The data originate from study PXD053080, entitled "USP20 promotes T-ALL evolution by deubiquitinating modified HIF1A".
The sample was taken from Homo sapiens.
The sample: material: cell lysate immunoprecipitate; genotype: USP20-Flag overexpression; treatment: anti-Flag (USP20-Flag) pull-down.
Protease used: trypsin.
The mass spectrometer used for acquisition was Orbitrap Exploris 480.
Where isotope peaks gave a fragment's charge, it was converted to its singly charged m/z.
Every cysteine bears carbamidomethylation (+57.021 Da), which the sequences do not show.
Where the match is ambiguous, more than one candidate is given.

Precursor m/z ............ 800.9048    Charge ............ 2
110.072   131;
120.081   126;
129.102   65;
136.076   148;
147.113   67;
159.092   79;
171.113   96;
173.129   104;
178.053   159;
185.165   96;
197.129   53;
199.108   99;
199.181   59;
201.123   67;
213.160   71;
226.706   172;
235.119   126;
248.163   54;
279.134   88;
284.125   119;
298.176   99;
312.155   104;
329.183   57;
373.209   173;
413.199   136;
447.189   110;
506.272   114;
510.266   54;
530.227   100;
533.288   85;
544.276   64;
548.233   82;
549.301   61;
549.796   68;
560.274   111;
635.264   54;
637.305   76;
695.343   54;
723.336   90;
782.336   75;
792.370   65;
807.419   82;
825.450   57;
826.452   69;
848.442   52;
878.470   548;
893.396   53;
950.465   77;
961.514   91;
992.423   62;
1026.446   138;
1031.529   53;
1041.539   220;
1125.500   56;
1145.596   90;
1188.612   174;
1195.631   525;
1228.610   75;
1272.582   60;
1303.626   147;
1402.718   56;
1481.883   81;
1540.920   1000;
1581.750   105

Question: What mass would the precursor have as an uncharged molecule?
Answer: 1599.795 Da = 2 × (m/z − 1.00728).

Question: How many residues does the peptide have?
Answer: It has 15 residues.

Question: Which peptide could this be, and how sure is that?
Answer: TPVDFYPSALHPSGL [0.99]

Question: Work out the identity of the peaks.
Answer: {"110.07": "H immonium", "120.08": "F immonium", "136.08": "Y immonium", "171.11": "a2", "199.11": "b2", "298.18": "b3", "312.16": "internal-PVD", "373.21": "y4", "413.20": "b4", "506.27": "internal-PSALH", "510.27": "y5", "560.27": "b5", "695.34": "a6", "723.34": "b6", "878.47": "y9", "1041.54": "y10", "1188.61": "y11", "1228.61": "b11", "1303.63": "y12", "1402.72": "y13"}

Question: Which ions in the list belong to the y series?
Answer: y4, y5, y9, y10, y11, y12 and y13.

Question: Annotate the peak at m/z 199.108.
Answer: m/z 199.108 is assigned as b2, that is, the first 2 residues (TP), charge 1+.